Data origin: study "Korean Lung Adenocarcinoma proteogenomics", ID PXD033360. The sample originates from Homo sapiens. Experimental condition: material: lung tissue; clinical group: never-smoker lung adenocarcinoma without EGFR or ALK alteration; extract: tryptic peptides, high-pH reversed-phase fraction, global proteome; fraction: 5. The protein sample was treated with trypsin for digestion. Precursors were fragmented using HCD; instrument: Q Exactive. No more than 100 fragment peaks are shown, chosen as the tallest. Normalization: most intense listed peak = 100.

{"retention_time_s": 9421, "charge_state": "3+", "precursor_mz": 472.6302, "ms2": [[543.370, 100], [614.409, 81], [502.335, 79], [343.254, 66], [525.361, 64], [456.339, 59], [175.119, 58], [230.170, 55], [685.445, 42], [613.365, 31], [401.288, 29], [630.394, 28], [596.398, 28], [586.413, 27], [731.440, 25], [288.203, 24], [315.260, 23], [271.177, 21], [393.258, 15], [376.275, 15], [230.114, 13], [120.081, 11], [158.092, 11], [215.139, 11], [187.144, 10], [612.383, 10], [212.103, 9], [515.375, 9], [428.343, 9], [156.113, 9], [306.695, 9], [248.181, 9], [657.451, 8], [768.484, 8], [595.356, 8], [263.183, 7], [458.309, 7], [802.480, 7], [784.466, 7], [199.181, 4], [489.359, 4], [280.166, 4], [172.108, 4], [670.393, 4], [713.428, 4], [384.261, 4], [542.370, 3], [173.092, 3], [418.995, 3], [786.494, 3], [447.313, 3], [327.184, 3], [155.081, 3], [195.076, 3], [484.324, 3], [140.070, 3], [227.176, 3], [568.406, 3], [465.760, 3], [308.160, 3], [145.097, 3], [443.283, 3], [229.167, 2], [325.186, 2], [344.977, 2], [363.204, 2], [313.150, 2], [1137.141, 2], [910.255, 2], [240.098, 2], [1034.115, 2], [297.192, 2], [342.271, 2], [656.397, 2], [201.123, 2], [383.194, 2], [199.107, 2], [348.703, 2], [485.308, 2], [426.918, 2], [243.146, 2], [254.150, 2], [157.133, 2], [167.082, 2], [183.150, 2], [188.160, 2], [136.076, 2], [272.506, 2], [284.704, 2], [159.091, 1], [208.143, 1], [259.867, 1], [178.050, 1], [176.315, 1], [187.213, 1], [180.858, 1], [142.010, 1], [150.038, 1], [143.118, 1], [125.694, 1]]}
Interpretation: [TMT6plex]-ILSAATQTLLR (near certain)
Chemical formula: C60[13C]4H115N16[15N]O18
Theoretical neutral mass: 1414.8711 Da
Explained intensity: 84%
Cleavages seen: 10 of 10
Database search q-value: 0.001
Protein match: Protein DOP1B (DOP1B, Q9Y3R5)
Position in protein: 277-287
Species: Homo sapiens
Measured neutral mass: 1414.869 Da
Fragment matches:
| m/z | ion |
|---|---|
| 145.10 | internal AT-CO |
| 155.08 | internal AT-H2O |
| 158.09 | y1-NH3 |
| 173.09 | internal AT |
| 175.12 | y1 |
| 187.14 | internal TL-CO |
| 199.18 | internal LL-CO |
| 201.12 | internal LS |
| 212.10 | internal TQ-H2O |
| 215.14 | internal TL |
| 227.18 | internal LL |
| 230.11 | internal TQ |
| 230.17 | tag ion |
| 271.18 | y2-NH3 |
| 288.20 | y2 |
| 306.70 | y5-H2O²⁺ |
| 315.26 | a1 |
| 343.25 | b1 |
| 384.26 | y3-NH3 |
| 401.29 | y3 |
| 428.34 | a2 |
| 456.34 | b2 |
| 484.32 | y4-H2O |
| 485.31 | y4-NH3 |
| 502.34 | y4 |
| 515.38 | a3 |
| 525.36 | b3-H2O |
| 543.37 | b3 |
| 586.41 | a4 |
| 596.40 | b4-H2O |
| 612.38 | y5-H2O |
| 613.37 | y5-NH3 |
| 614.41 | b4 |
| 630.39 | y5 |
| 657.45 | a5 |
| 685.45 | b5 |
| 713.43 | y6-H2O |
| 731.44 | y6 |
| 768.48 | b6-H2O |
| 784.47 | y7-H2O |
| 786.49 | b6 |
| 802.48 | y7 |